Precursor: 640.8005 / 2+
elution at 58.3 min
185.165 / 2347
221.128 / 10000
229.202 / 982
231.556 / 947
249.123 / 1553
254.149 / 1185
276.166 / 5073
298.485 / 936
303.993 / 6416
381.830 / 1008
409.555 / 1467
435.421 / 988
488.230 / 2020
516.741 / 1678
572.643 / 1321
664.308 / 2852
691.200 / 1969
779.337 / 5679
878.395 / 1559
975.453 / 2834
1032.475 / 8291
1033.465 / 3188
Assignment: TFGPVDC(+57.02)LDTR
Estimated probability: 99%
Modified residues: carbamidomethylation on C7; Chemical formula: C54H85N15O19S; Theoretical neutral mass: 1279.5867 Da; Error: -0.2 ppm; Bonds covered: 6 of 10; Protein match: Pyruvate carboxylase (pcxa, A0A0R4IFJ4); Neutral mass: 1279.586 Da
Fragment matches: 221.128 a2 | 249.123 b2 | 254.149 int. GPV | 276.166 y2 | 488.230 y8(2+) | 516.741 y9(2+) | 664.308 y5 | 779.337 y6 | 878.395 y7 | 975.453 y8 | 1032.475 y9

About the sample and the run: The biological material was derived from Danio rerio. Sample details: material: photoreceptor outer segments (retina); genotype: wild type sibling; time: adult, 5 months; extract: sucrose gradient enriched outer segments. Proteins were digested with trypsin. The fragmentation method was HCD, and the measurements were made on Q Exactive HF.